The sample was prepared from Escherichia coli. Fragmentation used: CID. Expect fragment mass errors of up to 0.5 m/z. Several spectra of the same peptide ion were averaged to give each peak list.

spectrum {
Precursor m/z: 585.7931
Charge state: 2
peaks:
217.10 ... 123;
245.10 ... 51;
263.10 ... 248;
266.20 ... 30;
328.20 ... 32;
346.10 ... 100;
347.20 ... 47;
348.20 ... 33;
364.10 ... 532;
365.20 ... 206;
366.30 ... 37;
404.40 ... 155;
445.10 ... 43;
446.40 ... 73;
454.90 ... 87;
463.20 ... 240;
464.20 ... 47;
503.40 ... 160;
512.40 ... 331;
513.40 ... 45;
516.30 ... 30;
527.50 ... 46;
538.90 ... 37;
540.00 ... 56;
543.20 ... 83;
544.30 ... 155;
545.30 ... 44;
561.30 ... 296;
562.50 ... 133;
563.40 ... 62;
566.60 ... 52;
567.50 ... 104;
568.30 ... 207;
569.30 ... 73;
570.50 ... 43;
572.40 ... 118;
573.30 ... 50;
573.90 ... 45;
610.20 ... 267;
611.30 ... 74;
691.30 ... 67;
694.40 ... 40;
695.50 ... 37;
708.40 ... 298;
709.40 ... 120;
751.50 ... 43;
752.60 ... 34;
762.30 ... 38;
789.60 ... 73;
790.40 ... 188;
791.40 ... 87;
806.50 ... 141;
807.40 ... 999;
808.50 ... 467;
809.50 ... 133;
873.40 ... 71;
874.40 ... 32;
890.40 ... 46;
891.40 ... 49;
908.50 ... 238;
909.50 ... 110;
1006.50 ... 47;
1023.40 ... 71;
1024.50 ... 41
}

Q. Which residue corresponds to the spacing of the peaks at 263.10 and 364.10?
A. The residue mass of threonine (T) is 101.05, which matches the gap of 101.00.

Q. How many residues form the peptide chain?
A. Residues: 10.

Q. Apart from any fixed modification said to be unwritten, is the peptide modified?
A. No reportable modification.

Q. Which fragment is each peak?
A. 263.10: y2; 364.10: y3; 463.20: y4; 610.20: y5; 806.50: y7; 266.20: b2; 365.20: b3; 561.30: b5; 708.40: b6; 807.40: b7; 404.40: b7++; 908.50: b8; 454.90: b8++; 1023.40: b9; 512.40: b9++; 245.10: y2-H2O; 346.10: y3-H2O; 544.30: b5-NH3; 790.40: b7-NH3; 890.40: b8-H2O; 891.40: b8-NH3; 1006.50: b9-NH3; 366.30: b3 iso1; 464.20: y4 iso1; 545.30: b5-NH3 iso1; 611.30: y5 iso1; 791.40: b7-NH3 iso1; 808.50: b7 iso1; 909.50: b8 iso1

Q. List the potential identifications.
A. QHVPVFVTDE
Probability correct: 99%
Lower-ranked matches: nothing close

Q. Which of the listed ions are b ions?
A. b2, b3, b5, b6, b7, b8 and b9.

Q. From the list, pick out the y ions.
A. y2, y3, y4, y5 and y7.